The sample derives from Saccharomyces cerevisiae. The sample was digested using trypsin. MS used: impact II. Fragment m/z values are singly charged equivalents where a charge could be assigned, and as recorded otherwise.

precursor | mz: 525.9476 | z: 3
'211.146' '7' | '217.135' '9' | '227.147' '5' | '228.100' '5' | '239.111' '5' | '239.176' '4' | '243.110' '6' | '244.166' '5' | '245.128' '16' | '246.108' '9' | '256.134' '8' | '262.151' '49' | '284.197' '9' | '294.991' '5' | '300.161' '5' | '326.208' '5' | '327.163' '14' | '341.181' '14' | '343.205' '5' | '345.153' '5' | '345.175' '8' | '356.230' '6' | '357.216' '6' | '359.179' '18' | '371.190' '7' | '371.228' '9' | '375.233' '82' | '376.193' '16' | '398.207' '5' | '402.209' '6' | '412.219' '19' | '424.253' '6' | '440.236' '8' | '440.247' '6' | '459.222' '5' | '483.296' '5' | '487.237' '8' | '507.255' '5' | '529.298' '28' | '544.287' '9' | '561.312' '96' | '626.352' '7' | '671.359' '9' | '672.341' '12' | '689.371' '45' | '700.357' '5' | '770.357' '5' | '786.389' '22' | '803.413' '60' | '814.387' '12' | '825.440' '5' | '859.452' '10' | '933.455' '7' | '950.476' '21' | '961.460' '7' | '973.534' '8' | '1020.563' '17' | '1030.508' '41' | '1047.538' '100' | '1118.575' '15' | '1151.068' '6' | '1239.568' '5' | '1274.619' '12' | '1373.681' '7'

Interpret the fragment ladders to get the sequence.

For precursor m/z 525.9476 and charge 3+: neutral mass 1574.821 Da.

Start at 19.018 (water plus a proton) and follow the y series from the C-terminus:
y2 262.151: +243.133 = tentatively D + K, or R + S, order unknown
y3 375.233: +113.082 = L/I
y4 561.312: +186.079 = W
y5 689.371: +128.059 = Q
y6 803.413: +114.042 = N
y7 950.476: +147.063 = F
y8 1047.538: +97.062 = P
y9 1118.575: +71.037 = A
Subtract the last y ion from the whole peptide (MH+): 457.25 = a stretch that the mass alone does not identify

Reading from the N-terminal end, the b series starts at a proton (1.007):
b? 284.197: +283.190 = a stretch that the mass alone does not identify
b? 371.228: +87.031 = S
b? 529.298: +158.070 = tentatively A + S, or G + T, order unknown
b? 626.352: +97.054 = P

Between the cleavages of b 371.228 and y 1118.575, by the precursor mass: 87.03 = S

What the steps support is [gap 283.190]SSAPFNQWL[gap 243.133]; they leave the rest open. Each L may be isoleucine.

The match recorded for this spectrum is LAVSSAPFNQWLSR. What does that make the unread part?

LAV accounts for the 283.190 gap (calc. 283.190).
SR accounts for the 243.133 gap (calc. 243.133).
Peptide mass: 1574.821 Da (calculated).

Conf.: confident, 99%
Ion assignments: 243.110 internal NQ; 245.128 y2-NH3; 246.108 internal SSA; 262.151 y2; 284.197 b3; 345.175 internal AVSS; 371.228 b4; 375.233 y3; 402.209 y6^2; 440.247 b5-H2O; 529.298 b6; 544.287 y4-NH3; 561.312 y4; 626.352 b7; 671.359 y5-H2O; 672.341 y5-NH3; 689.371 y5; 786.389 y6-NH3; 803.413 y6; 933.455 y7-NH3; 950.476 y7; 1030.508 y8-NH3; 1047.538 y8; 1118.575 y9; 1274.619 y11-H2O; 1373.681 y12-H2O